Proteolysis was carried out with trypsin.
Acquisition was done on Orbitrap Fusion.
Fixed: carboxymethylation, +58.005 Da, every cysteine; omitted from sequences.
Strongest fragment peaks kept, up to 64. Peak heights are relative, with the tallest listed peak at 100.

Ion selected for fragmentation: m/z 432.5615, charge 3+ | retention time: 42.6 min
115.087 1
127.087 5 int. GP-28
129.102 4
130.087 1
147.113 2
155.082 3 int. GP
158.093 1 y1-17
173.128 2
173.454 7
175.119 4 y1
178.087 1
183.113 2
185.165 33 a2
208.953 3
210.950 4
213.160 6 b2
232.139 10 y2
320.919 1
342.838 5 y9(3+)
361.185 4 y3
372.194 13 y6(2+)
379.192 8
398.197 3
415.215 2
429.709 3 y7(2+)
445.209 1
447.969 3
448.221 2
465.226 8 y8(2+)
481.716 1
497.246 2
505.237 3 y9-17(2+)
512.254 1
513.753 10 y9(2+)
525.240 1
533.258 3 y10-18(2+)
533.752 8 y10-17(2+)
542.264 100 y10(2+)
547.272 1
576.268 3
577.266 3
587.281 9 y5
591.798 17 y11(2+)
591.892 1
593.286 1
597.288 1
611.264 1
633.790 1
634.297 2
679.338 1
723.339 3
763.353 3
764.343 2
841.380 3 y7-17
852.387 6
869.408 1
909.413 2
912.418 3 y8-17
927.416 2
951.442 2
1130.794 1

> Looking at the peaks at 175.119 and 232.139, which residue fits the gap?
The separation is 57.020, consistent with glycine (G) at residue mass 57.021.

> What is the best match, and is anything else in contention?
#1 LVGPADRPEEGR, very strong, 99%